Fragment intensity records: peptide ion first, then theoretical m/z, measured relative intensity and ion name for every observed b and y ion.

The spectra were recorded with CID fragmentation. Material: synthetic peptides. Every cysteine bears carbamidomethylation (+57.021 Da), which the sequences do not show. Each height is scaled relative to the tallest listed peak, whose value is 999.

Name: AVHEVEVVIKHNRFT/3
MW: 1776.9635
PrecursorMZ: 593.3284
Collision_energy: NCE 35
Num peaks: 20
308.172 30 b3
337.672 80 y5^2+
401.720 10 y6^2+
437.214 20 b4
458.262 20 y7^2+
507.796 10 y8^2+
536.283 10 b5
537.278 999 y4
557.330 60 y9^2+
621.851 30 y10^2+
665.325 20 b6
671.385 100 y11^2+
674.337 120 y5
735.907 230 y12^2+
764.394 20 b7
802.432 30 y6
804.436 170 y13^2+
863.462 30 b8
915.516 10 y7
976.546 20 b9

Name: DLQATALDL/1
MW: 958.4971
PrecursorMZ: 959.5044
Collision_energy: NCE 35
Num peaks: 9
357.177 80 b3
428.214 40 b4
529.262 60 b5
532.298 40 y5
600.299 450 b6
603.335 60 y6
713.383 999 b7
731.393 20 y7
828.410 709 b8

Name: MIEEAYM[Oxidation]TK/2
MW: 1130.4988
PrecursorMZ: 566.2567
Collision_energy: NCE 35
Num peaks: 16
245.132 240 b2
248.160 30 y2
374.174 100 b3
395.196 100 y3
444.194 40 y7^2+
500.736 50 y8^2+
503.217 80 b4
558.259 260 y4
574.254 30 b5
629.296 180 y5
737.317 40 b6
758.339 290 y6
884.353 30 b7
887.382 999 y7
985.401 20 b8
1000.466 60 y8

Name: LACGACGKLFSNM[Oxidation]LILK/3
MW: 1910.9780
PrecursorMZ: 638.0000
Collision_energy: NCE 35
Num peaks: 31
185.128 30 b2
260.197 50 y2
345.159 100 b3
373.281 40 y3
374.225 20 y6^2+
409.686 20 b8^2+
417.741 30 y7^2+
466.228 50 b9^2+
473.218 30 b5
486.365 20 y4
491.276 50 y8^2+
539.762 70 b10^2+
583.278 20 b11^2+
611.865 20 y10^2+
690.270 20 b7
713.817 40 b13^2+
720.391 220 y12^2+
747.443 30 y6
755.910 100 y13^2+
770.359 60 b14^2+
784.420 599 y14^2+
818.365 60 b8
826.901 100 b15^2+
834.475 150 y7
864.436 999 y15^2+
883.444 90 b16^2+
899.954 150 y16^2+
931.449 50 b9
981.544 50 y8
1078.517 20 b10
1094.628 10 y9

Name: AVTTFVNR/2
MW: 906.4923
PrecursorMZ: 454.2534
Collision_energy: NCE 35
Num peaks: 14
171.113 240 b2
175.119 40 y1
272.160 130 b3
289.162 110 y2
369.201 470 y6^2+
373.208 60 b4
388.230 470 y3
418.735 20 y7^2+
520.277 230 b5
535.299 300 y4
619.345 70 b6
636.346 260 y5
733.388 30 b7
737.394 999 y6

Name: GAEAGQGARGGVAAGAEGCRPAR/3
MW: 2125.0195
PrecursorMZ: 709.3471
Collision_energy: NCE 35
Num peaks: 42
258.108 75 b3
329.146 75 b4
343.209 325 y3
358.685 650 y6^2+
386.167 50 b5
423.206 25 y7^2+
456.718 50 b11^2+
458.725 25 y8^2+
487.235 100 y9^2+
506.252 50 b12^2+
514.226 75 b6
522.754 125 y10^2+
541.771 75 b13^2+
558.272 100 y11^2+
577.289 50 b14^2+
605.800 50 b15^2+
607.807 25 y12^2+
636.317 100 y13^2+
641.318 50 b16^2+
642.284 75 b8
664.828 550 y14^2+
716.362 75 y6
734.350 150 b18^2+
778.397 50 y16^2+
798.385 999 b9
806.908 75 y17^2+
845.405 50 y7
855.407 75 b10
870.937 125 y18^2+
892.416 525 b20^2+
899.448 175 y19^2+
912.428 75 b11
934.966 75 y20^2+
940.943 25 b21^2+
973.463 50 y9
976.461 700 b22^2+
1011.497 125 b12
1082.534 125 b13
1153.571 100 b14
1210.592 50 b15
1281.629 50 b16
1410.672 250 b17

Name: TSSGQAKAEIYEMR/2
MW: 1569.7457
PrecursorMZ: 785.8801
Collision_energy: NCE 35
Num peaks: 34
276.119 20 b3
306.159 260 y2
333.140 10 b4
430.709 10 b9^2+
435.202 50 y3
456.218 20 y7^2+
461.199 70 b5
487.251 10 b10^2+
520.266 40 y8^2+
532.236 70 b6
555.784 50 y9^2+
568.783 40 b11^2+
598.265 260 y4
619.814 30 y10^2+
633.304 40 b12^2+
648.324 240 y11^2+
660.331 80 b7
691.840 589 y12^2+
698.824 60 b13^2+
711.349 390 y5
731.368 230 b8
735.356 170 y13^2+
840.392 350 y6
860.411 160 b9
911.429 999 y7
973.495 80 b10
1039.524 519 y8
1110.561 430 y9
1136.558 50 b11
1238.620 30 y10
1265.601 270 b12
1295.641 20 y11
1382.673 40 y12
1396.641 50 b13

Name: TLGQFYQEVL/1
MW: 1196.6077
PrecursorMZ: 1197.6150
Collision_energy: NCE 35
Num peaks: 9
488.271 30 y4
547.287 30 b5
651.335 50 y5
710.351 90 b6
798.403 10 y6
838.409 110 b7
967.452 350 b8
983.483 80 y8
1066.520 999 b9